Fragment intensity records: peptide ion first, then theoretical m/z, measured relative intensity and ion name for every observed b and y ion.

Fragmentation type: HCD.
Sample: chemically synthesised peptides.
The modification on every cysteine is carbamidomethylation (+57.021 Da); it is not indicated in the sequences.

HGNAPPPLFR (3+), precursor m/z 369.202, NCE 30
175.119 -> 13 y1
195.088 -> 6 b2
239.114 -> 3 b5^2
266.666 -> 2 y4^2
309.131 -> 18 b3
315.192 -> 3 y5^2
322.187 -> 4 y2
380.168 -> 100 b4
435.271 -> 6 y3
477.220 -> 7 b5
532.324 -> 57 y4
629.377 -> 23 y5

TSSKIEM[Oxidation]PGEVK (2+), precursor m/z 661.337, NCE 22
147.113 -> 25 y1
189.087 -> 9 b2
246.181 -> 62 y2
404.214 -> 29 b4
432.245 -> 4 y4
517.298 -> 44 b5
523.781 -> 26 y9^2
529.298 -> 57 y5
538.750 -> 17 b10^2
567.297 -> 100 y10^2
588.284 -> 10 b11^2
610.813 -> 20 y11^2
646.341 -> 44 b6
676.333 -> 35 y6
793.376 -> 37 b7
805.376 -> 60 y7
918.460 -> 57 y8
1046.555 -> 4 y9
1076.493 -> 46 b10
1133.587 -> 10 y10
1175.561 -> 18 b11

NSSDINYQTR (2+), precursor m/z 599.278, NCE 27
175.119 -> 8 y1
202.082 -> 45 b2
276.167 -> 16 y2
289.114 -> 6 b3
397.711 -> 3 y6^2
404.141 -> 22 b4
404.225 -> 20 y3
517.225 -> 5 b5
542.257 -> 3 y9^2
567.289 -> 37 y4
681.331 -> 100 y5
794.416 -> 47 y6
909.442 -> 72 y7
996.474 -> 99 y8
1083.506 -> 10 y9

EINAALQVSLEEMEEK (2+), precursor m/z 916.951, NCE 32
147.113 -> 10 y1
243.134 -> 25 b2
276.155 -> 14 y2
357.177 -> 46 b3
405.198 -> 17 y3
428.214 -> 34 b4
499.251 -> 48 b5
536.238 -> 34 y4
612.335 -> 17 b6
665.281 -> 36 y5
740.394 -> 8 b7
794.324 -> 33 y6
839.462 -> 7 b8
907.408 -> 21 y7
994.440 -> 100 y8
1093.508 -> 66 y9
1221.567 -> 63 y10
1334.651 -> 63 y11
1405.688 -> 32 y12
1476.725 -> 14 y13
1590.768 -> 11 y14

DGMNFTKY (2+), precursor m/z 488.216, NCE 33
173.056 -> 27 b2
182.081 -> 57 y1
304.096 -> 17 b3
310.176 -> 100 y2
402.191 -> 2 y6^2
411.224 -> 56 y3
418.139 -> 11 b4
558.292 -> 41 y4
565.208 -> 10 b5
666.255 -> 3 b6
672.335 -> 66 y5
803.376 -> 11 y6
860.397 -> 5 y7

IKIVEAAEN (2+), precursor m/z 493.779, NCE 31
133.061 -> 100 y1
242.186 -> 16 b2
262.103 -> 14 y2
327.713 -> 3 b6^2
333.140 -> 7 y3
355.270 -> 10 b3
363.231 -> 2 b7^2
404.178 -> 6 y4
454.339 -> 10 b4
533.220 -> 5 y5
583.381 -> 8 b5
654.419 -> 16 b6
725.456 -> 24 b7
745.373 -> 2 y7
854.498 -> 20 b8
873.468 -> 5 y8

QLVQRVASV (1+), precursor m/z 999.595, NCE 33
242.150 -> 55 b2
341.218 -> 50 b3
469.277 -> 18 b4
531.325 -> 17 y5
625.378 -> 100 b5
659.383 -> 17 y6
724.446 -> 24 b6
758.452 -> 12 y7
795.484 -> 24 b7
871.536 -> 10 y8
882.516 -> 81 b8

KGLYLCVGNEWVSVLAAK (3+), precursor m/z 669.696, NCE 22
147.113 -> 6 y1
218.150 -> 7 y2
289.187 -> 8 y3
344.224 -> 2 y7^2
368.197 -> 7 b6^2
402.271 -> 9 y4
437.263 -> 16 y8^2
446.241 -> 2 b8^2
462.271 -> 7 b4
501.340 -> 8 y5
503.263 -> 10 b9^2
558.806 -> 7 y10^2
567.784 -> 57 b10^2
575.355 -> 16 b5
587.317 -> 3 y11^2
588.372 -> 99 y6
636.851 -> 2 y12^2
660.824 -> 41 b11^2
687.440 -> 100 y7
710.358 -> 23 b12^2
716.866 -> 8 y13^2
735.386 -> 17 b6
753.874 -> 5 b13^2
773.408 -> 3 y14^2
803.408 -> 3 b14^2
834.454 -> 22 b7
873.519 -> 54 y8
891.476 -> 14 b8
1002.562 -> 13 y9
1005.519 -> 14 b9
1116.605 -> 6 y10
1134.561 -> 60 b10
1173.626 -> 9 y11
1320.641 -> 12 b11